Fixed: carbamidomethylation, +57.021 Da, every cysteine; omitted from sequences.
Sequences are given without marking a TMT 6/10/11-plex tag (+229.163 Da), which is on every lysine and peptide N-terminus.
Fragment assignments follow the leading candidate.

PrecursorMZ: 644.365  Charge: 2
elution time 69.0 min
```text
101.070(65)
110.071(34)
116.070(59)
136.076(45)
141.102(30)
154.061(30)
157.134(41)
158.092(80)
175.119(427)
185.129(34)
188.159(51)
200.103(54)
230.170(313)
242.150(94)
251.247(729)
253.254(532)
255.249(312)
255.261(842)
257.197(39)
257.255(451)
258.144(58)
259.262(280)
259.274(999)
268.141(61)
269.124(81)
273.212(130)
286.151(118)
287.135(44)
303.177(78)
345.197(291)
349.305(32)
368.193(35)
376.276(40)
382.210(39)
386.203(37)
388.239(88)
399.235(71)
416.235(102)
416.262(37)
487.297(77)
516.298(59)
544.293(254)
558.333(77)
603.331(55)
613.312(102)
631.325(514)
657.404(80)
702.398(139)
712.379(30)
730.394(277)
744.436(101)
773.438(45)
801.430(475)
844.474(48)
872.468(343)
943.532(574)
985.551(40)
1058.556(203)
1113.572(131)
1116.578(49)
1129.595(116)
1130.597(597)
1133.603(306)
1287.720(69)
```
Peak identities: imm(Q) at 101.070 | y1-NH3 at 158.092 | y1 at 175.119 | whole tag at 230.170 | internal-VAA at 242.150 | internal-SVA at 258.144 | internal-AQS-H2O at 269.124 | y2-NH3 at 286.151 | internal-AQS at 287.135 | y2 at 303.177 | b1 at 345.197 | internal-AQSV at 386.203 | a2 at 388.239 | y3-NH3 at 399.235 | b2 at 416.235 | y3 at 416.262 | y4 at 487.297 | a3 at 516.298 | b3 at 544.293 | y5 at 558.333 | a4 at 603.331 | b4-H2O at 613.312 | b4 at 631.325 | y6 at 657.404 | a5 at 702.398 | b5-H2O at 712.379 | b5 at 730.394 | y7 at 744.436 | a6 at 773.438 | b6 at 801.430 | a7 at 844.474 | b7 at 872.468 | y9 at 943.532 | b8 at 985.551 | precursor at 1287.720
Top candidate: DAQSVAALQR (confidence 99%)
Mods: only the fixed ones
Chemical formula: C51[13C]4H95N16[15N]O18
Calculated monoisotopic mass: 1286.7146 Da
Bonds covered: 9 of 9
Species: Mytilus galloprovincialis
Residues whose order the peaks leave open: none

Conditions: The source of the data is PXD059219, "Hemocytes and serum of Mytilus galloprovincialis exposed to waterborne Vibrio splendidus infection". The sample analysed here came from Mytilus galloprovincialis. The sample: run type: fraction series; material: hemocytes; tmt mix: 5 control and 5 Vibrio splendidus infected pools; fraction: high pH fraction 3. Peptides were generated by digestion with trypsin. Tandem mass spectra were obtained on LTQ Orbitrap Elite.